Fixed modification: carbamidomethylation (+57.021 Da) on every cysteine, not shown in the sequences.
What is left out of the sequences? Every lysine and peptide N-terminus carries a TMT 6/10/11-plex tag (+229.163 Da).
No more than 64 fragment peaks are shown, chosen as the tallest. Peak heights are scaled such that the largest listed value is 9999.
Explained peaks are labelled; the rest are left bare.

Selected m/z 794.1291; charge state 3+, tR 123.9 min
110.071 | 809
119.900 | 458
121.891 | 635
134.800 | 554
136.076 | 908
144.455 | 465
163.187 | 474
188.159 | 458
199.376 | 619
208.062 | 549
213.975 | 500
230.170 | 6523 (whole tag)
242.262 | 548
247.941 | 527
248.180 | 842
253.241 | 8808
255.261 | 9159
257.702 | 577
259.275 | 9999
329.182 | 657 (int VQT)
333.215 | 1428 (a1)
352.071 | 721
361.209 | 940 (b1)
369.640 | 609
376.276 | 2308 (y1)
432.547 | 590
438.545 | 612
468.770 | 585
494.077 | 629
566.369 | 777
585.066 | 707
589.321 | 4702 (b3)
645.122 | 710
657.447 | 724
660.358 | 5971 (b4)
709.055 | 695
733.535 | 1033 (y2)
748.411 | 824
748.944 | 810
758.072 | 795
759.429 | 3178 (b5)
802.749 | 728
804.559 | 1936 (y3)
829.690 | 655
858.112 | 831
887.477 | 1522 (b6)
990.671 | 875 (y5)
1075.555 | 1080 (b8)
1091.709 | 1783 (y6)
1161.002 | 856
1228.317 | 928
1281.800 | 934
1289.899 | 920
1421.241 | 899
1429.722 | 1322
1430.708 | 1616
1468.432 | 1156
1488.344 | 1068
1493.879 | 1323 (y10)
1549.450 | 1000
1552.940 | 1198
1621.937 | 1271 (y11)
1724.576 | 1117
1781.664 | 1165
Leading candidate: MIDAVQTSDVTSVAKK (very strong)
Calculated monoisotopic mass: 2379.3652 Da; Error: +0.1 ppm; Backbone bonds with an ion: 11 of 15; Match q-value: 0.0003; Observed mass: 2379.365 Da; Residues whose order the peaks leave open: I2-D3, T7-S8, D9-V10, S12-V13

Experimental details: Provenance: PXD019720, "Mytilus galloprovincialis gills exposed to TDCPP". The origin of the sample is Mytilus galloprovincialis. Conditions of this sample: run type: fraction series; material: gills; mixed conditions: control, solvent control (acetone) and TDCPP 10 µg/L at 7 and 28 days; extract: high pH reversed-phase peptide fraction; fraction: fraction 6. Digestion of the proteins employed trypsin. These spectra were measured on LTQ Orbitrap Elite.